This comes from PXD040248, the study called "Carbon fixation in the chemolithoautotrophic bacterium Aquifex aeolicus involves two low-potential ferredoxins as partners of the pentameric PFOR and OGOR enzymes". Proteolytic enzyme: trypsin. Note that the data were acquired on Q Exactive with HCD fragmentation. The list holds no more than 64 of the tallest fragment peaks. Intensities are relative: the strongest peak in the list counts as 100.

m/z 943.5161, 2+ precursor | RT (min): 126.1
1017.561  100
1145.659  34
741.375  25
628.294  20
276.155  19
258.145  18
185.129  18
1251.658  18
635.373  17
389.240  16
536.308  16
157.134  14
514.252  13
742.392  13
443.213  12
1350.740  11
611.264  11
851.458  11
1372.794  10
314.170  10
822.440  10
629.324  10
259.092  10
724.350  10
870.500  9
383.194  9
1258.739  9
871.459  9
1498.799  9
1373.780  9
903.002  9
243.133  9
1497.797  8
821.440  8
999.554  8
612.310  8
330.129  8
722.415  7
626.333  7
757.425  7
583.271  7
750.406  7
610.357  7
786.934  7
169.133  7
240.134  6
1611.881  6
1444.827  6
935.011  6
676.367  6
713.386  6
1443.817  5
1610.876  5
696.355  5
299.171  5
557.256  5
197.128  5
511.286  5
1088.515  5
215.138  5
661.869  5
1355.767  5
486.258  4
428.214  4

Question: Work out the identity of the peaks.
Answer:
- 157.134: a2
- 169.133: internal PV-CO
- 185.129: b2
- 197.128: internal PV
- 215.138: internal LE-CO
- 243.133: internal LE
- 258.145: y2-H2O
- 259.092: internal EE
- 276.155: y2
- 299.171: internal ANL
- 314.170: b3
- 330.129: internal EEA
- 383.194: internal PVAD
- 389.240: y3
- 428.214: internal EANL
- 443.213: b4
- 486.258: a5
- 514.252: b5
- 536.308: y4
- 611.264: b6-NH3
- 626.333: b12(2+)
- 628.294: b6
- 635.373: y5
- 713.386: a7
- 722.415: y13(2+)
- 724.350: b7-NH3
- 741.375: b7
- 750.406: y6
- 786.934: y14(2+)
- 821.440: y7
- 851.458: y15(2+)
- 935.011: precursor-NH3(2+)
- 999.554: y9-H2O
- 1017.561: y9
- 1145.659: y10
- 1251.658: b12
- 1258.739: y11
- 1350.740: b13
- 1355.767: y12-NH3
- 1372.794: y12
- 1443.817: y13
- 1444.827: y13 M+1
- 1497.797: b14
- 1498.799: b14 M+1
- 1610.876: b15
- 1611.881: b15 M+1

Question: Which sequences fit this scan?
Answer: {"ALEEANLKPVADVFLEK": 0.99}

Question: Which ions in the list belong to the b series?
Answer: b2, b3, b4, b5, b6, b7, b12, b13, b14 and b15.

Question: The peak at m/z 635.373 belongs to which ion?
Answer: What appears at m/z 635.373 is y5, namely the last 5 residues (VFLEK), charge 1+.

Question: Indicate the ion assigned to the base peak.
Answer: The ion at m/z 1017.561 is y9, corresponding to the last 9 residues (PVADVFLEK), charge 1+.

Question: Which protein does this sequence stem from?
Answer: Trigger factor (tig, O67358), residues 111 to 127.